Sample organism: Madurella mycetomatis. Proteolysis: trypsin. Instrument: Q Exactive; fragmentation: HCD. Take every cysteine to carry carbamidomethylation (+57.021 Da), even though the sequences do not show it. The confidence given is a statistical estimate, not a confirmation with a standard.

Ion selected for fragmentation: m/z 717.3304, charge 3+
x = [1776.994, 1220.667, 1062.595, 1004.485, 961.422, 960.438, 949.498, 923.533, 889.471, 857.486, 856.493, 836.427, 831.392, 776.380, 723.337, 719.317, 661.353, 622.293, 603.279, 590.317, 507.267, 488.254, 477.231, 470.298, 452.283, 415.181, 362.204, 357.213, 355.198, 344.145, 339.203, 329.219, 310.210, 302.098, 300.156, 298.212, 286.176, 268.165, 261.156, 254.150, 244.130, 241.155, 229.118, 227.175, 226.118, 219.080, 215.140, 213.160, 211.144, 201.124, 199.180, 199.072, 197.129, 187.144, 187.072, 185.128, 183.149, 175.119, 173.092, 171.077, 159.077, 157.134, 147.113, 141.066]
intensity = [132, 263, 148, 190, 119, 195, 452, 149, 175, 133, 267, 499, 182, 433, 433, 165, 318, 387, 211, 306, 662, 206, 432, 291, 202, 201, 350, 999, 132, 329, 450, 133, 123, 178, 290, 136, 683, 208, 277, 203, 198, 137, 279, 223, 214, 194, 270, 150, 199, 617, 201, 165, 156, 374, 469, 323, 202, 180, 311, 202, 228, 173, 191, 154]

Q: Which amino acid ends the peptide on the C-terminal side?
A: Lysine [K].

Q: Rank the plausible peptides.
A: DMKLDDLEGEDLDALDTNK
ID confidence: 0.99

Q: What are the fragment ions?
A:
y1	147.113
y2	261.156
y3	362.204
y4	477.231
y5	590.317
y6	661.353
y7	776.380
y8	889.471
y9	1004.485
b4	488.254
b5	603.279
b7	831.392
b8	960.438
y2-NH3	244.130
y3-NH3++	173.092
a2	219.080
int(LEG)	300.156
int(GED)	302.098
int(LDD)	344.145
int(KLD)	357.213
int(DLEG)	415.181

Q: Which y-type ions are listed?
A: y1, y2, y3, y4, y5, y6, y7, y8 and y9.

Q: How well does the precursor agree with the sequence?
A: Expected m/z 717.3317; deviation -1.8 ppm.